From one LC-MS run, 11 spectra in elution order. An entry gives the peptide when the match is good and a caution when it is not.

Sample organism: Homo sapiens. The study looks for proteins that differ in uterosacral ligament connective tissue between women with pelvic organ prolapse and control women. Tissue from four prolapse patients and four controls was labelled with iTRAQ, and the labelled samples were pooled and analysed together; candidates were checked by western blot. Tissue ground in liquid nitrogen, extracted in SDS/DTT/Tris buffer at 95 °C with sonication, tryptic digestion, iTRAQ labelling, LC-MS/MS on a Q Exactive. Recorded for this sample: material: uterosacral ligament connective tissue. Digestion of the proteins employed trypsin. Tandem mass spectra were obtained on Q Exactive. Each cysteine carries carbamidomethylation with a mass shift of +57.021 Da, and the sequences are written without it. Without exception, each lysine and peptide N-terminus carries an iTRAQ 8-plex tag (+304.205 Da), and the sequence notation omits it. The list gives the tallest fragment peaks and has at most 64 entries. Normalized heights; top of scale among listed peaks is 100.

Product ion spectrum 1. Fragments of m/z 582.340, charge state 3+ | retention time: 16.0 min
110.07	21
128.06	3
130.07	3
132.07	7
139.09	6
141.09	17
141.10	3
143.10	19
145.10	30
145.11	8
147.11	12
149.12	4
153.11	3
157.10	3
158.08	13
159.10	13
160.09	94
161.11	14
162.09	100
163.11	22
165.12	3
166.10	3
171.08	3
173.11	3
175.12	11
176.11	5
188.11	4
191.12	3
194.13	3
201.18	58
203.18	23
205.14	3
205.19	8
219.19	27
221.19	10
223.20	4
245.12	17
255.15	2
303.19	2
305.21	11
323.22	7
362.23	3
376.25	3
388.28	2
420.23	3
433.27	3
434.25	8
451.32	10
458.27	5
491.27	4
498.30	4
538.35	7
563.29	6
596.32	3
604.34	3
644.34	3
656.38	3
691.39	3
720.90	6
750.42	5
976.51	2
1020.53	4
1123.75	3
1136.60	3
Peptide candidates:
#1 EEKPDSK (90%)
Elemental formula: C55[13C]21H129N18[15N]3O24
Precursor neutral mass: 1743.998 Da
Fragment ions:
- y1, 451.32
- y2, 538.35
- y4, 750.42
- b1, 434.25
- b2, 563.29
- b3^2+, 498.30
- b5^2+, 604.34
- intact tag, 305.21

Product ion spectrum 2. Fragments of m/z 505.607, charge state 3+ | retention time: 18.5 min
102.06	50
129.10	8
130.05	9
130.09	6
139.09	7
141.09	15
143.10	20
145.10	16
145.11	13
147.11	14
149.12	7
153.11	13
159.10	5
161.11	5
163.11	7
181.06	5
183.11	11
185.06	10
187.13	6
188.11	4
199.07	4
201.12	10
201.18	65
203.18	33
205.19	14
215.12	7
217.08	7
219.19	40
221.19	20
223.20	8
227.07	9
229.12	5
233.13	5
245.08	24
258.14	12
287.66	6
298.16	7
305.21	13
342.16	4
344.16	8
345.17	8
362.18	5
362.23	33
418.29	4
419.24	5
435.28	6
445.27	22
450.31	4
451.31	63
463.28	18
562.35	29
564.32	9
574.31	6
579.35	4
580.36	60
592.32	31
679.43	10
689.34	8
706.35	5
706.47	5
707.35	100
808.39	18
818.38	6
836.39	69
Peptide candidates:
#1 GTEDEVEK (99%)
Elemental formula: C50[13C]14H107N15[15N]2O24
Organism: Homo sapiens
Precursor neutral mass: 1513.799 Da
Fragment ions:
- y1, 451.31
- y2, 580.36
- y3, 679.43
- b1, 362.23
- b2, 463.28
- b3, 592.32
- b4, 707.35
- b5, 836.39
- y2-H2O, 562.35
- b2-H2O, 445.27
- b3-H2O, 574.31
- b4-H2O, 689.34
- b5-H2O, 818.38
- a2, 435.28
- a3, 564.32
- a5, 808.39
- EV-CO internal, 201.12
- ED-CO internal, 217.08
- ED-H2O internal, 227.07
- EV internal, 229.12
- ED internal, 245.08
- immonium E, 102.06
- intact tag, 305.21

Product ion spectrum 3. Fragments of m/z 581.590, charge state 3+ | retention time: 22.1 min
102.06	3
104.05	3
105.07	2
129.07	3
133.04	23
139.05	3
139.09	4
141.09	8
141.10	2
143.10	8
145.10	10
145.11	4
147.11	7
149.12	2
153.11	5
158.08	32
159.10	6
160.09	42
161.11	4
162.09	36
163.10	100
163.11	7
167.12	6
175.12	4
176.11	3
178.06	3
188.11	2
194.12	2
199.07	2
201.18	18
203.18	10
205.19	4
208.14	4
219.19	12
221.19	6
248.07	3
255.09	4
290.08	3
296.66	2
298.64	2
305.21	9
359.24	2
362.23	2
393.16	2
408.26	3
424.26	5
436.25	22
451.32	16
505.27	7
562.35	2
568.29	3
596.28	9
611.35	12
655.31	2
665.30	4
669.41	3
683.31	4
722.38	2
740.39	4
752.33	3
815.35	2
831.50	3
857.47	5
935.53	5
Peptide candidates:
#1 MCSCCECK (99%)
Elemental formula: C53[13C]14H115N19[15N]2O22S5
Organism: Homo sapiens
Precursor neutral mass: 1741.748 Da
Fragment ions:
- y1, 451.32
- y2, 611.35
- y3, 740.39
- b1, 436.25
- b2, 596.28
- b3, 683.31
- y3-H2O, 722.38
- b3-H2O, 665.30
- a1, 408.26
- a2, 568.29
- a3, 655.31
- immonium E, 102.06
- immonium M, 104.05
- immonium C(cam), 133.04
- intact tag, 305.21

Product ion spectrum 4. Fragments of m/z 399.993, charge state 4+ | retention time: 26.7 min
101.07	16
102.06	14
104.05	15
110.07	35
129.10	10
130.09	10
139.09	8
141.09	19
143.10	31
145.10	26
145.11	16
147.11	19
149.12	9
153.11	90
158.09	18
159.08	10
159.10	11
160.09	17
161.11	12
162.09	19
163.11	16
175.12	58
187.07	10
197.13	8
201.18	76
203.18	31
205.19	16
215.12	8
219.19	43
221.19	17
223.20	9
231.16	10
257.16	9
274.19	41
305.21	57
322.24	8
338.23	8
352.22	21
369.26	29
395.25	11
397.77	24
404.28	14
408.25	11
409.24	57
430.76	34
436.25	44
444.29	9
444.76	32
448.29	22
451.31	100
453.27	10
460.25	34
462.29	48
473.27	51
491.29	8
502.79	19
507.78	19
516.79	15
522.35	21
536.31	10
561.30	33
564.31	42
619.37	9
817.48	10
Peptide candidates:
#1 KGEITGEVR (50%)
#2 KGELTGEVR (50%)
Precursor neutral mass: 1595.943 Da
Fragment ions (top candidate):
- y1, 175.12
- y2, 274.19
- y4, 460.25
- y5, 561.30
- b1^2+, 369.26
- b2^2+, 397.77
- b3^2+, 462.29
- y1-NH3, 158.09
- y2-NH3, 257.16
- immonium E, 102.06

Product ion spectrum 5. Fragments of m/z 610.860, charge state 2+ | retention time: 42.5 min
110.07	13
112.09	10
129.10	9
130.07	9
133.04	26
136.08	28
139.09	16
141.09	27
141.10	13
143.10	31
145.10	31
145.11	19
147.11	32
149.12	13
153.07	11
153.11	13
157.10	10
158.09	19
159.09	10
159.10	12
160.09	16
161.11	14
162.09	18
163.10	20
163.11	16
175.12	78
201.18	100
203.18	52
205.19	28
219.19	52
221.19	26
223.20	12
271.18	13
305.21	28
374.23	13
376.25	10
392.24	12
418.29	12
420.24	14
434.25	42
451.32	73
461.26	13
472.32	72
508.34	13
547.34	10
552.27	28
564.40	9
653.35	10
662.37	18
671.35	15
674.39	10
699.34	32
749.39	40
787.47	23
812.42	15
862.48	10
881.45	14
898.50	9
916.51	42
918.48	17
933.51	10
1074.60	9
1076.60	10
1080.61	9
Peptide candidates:
#1 ELSDIALR (99%)
Elemental formula: C46[13C]7H93N14[15N]O17
Organism: Homo sapiens
Precursor neutral mass: 1219.705 Da
Fragment ions:
- y1, 175.12
- y4, 472.32
- y6, 674.39
- y7, 787.47
- b1, 434.25
- b2, 547.34
- b4, 749.39
- b5, 862.48
- b6, 933.51
- y1-NH3, 158.09
- y2-NH3, 271.18
- immonium R-NH3, 112.09
- intact tag, 305.21

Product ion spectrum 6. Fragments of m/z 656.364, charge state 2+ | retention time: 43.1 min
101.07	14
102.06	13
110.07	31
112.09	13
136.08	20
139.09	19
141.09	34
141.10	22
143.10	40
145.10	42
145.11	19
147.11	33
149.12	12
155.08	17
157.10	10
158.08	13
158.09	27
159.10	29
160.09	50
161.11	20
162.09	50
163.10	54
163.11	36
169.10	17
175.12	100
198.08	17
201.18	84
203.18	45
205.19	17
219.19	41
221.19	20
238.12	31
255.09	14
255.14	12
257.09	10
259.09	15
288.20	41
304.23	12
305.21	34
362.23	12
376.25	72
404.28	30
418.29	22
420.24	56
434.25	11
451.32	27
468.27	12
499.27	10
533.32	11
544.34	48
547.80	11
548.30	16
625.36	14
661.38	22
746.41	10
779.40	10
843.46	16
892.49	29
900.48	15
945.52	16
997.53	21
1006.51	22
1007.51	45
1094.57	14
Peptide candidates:
#1 DLQFSEIR (98%)
Elemental formula: C51[13C]7H94N15[15N]O18
Precursor neutral mass: 1310.713 Da
Fragment ions:
- y1, 175.12
- y2, 288.20
- y6, 779.40
- y7, 892.49
- b1, 420.24
- b2, 533.32
- b3, 661.38
- y1-NH3, 158.09
- b6-H2O, 1006.51
- immonium Q, 101.07
- immonium E, 102.06
- immonium R-NH3, 112.09

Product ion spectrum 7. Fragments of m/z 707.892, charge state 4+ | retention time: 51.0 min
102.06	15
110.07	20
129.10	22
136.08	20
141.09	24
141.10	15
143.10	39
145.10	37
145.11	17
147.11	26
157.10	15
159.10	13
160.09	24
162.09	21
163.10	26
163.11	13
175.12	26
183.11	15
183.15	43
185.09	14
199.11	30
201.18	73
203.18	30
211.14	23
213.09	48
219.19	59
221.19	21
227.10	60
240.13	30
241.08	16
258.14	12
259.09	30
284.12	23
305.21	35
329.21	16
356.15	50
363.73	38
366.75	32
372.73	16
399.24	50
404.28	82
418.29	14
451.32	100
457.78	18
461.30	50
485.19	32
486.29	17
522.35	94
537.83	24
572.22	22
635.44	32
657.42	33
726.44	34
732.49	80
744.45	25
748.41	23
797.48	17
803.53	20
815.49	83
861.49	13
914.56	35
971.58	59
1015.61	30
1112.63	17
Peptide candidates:
#1 VGPVSAVGVTAPEEESPDAPLAK (99%)
Elemental formula: C111[13C]14H206N30[15N]2O41
Organism: Homo sapiens
Precursor neutral mass: 2827.539 Da
Fragment ions:
- y1, 451.32
- y2, 522.35
- y3, 635.44
- y4, 732.49
- y4^2+, 366.75
- y5, 803.53
- y7, 1015.61
- b1, 404.28
- b2, 461.30
- b4, 657.42
- b5, 744.45
- b6, 815.49
- b7, 914.56
- b8, 971.58
- b5-H2O, 726.44
- b6-H2O, 797.48
- VSA-H2O internal, 240.13
- VSA internal, 258.14
- PDA internal, 284.12
- PEE internal, 356.15
- PEEE internal, 485.19
- PEEES internal, 572.22
- immonium E, 102.06

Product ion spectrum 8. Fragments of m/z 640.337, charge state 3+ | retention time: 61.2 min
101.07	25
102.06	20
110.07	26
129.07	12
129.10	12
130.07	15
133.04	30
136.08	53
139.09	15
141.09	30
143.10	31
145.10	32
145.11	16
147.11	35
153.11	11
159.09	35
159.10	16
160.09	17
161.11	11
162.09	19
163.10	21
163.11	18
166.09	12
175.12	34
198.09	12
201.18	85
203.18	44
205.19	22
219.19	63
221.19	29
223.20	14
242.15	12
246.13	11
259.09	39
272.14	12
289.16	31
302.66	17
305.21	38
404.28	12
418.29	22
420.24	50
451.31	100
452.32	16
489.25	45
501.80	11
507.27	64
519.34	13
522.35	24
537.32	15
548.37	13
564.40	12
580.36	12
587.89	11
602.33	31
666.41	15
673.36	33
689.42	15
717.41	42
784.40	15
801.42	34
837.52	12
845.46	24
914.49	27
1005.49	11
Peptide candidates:
#1 DSPIQCIQAIAENR (99%)
Elemental formula: C73[13C]7H135N24[15N]O27S
Organism: Homo sapiens
Precursor neutral mass: 1917.989 Da
Fragment ions:
- y1, 175.12
- y2, 289.16
- y5, 602.33
- y6, 673.36
- y7, 801.42
- y8, 914.49
- b1, 420.24
- b2, 507.27
- b4, 717.41
- b5, 845.46
- b6, 1005.49
- y2-NH3, 272.14
- y7-NH3, 784.40
- a4, 689.42
- immonium Q, 101.07
- immonium E, 102.06
- immonium C(cam), 133.04

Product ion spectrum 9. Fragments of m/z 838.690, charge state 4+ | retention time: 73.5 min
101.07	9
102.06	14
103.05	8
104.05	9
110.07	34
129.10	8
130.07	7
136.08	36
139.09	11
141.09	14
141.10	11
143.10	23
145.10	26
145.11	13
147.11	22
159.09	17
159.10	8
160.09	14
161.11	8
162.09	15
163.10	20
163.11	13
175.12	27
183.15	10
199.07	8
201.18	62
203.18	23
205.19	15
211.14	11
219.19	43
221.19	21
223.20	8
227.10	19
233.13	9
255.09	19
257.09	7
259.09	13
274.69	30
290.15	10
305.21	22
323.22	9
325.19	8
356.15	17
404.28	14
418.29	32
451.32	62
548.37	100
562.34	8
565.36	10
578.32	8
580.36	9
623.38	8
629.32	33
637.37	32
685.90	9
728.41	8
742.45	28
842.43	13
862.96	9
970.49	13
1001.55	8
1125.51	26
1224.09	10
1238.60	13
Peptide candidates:
#1 ICEDSSELLDSDALNRPLNIMIPK (90%)
Elemental formula: C130[13C]14H243N37[15N]2O47S2
Organism: Homo sapiens
Precursor neutral mass: 3350.731 Da
Fragment ions:
- y1, 451.32
- y2, 548.37
- y2^2+, 274.69
- b1, 418.29
- b2, 578.32
- b7, 1125.51
- b8, 1238.60
- b19^2+, 1224.09
- PLN internal, 325.19
- immonium E, 102.06
- immonium M, 104.05
- intact tag, 305.21

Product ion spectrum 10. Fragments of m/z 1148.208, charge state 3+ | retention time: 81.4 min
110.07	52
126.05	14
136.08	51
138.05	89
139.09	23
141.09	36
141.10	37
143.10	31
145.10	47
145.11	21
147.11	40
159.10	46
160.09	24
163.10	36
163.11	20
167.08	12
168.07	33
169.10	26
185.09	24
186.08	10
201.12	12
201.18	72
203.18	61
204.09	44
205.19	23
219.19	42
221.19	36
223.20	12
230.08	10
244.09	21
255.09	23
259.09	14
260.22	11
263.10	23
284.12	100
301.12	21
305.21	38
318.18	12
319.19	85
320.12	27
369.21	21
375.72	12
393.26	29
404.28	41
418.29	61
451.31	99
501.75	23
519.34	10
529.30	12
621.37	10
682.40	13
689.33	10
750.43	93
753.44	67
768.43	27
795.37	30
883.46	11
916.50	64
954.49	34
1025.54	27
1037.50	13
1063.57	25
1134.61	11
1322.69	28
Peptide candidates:
#1 LTYAYFAGGDAGDAFDGFDFGDDPSDK (90%)
Elemental formula: C142[13C]14H216N34[15N]2O52
Organism: Homo sapiens
Precursor neutral mass: 3441.602 Da
Fragment ions:
- y1, 451.31
- y4, 750.43
- y4^2+, 375.72
- y7, 1037.50
- b1, 418.29
- b2, 519.34
- b3, 682.40
- b4, 753.44
- b5, 916.50
- b6, 1063.57
- b7, 1134.61
- y3-H2O^2+, 318.18
- GGD internal, 230.08
- GDA internal, 244.09
- FDG internal, 320.12
- immonium Y, 136.08
- intact tag, 305.21

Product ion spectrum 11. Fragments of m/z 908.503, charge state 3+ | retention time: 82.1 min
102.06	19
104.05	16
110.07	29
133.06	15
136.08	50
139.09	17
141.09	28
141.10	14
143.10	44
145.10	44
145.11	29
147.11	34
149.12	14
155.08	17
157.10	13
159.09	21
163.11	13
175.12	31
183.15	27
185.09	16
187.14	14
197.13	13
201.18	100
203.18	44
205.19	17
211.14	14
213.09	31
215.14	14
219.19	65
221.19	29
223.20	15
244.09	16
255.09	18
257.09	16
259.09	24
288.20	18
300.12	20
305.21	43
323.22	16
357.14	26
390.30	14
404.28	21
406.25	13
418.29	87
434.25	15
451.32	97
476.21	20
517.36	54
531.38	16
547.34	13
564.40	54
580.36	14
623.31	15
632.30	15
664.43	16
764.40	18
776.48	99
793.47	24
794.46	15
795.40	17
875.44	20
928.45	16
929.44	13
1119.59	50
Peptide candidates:
#1 IVFENPDPSDGFVLIPDLK (90%)
Elemental formula: C113[13C]14H199N27[15N]2O36
Organism: Homo sapiens
Precursor neutral mass: 2722.487 Da
Fragment ions:
- y1, 451.32
- y2, 564.40
- y4, 776.48
- b1, 418.29
- b2, 517.36
- b3, 664.43
- b4, 793.47
- b7, 1119.59
- a1, 390.30
- DPS internal, 300.12
- PSDG internal, 357.14
- immonium E, 102.06
- intact tag, 305.21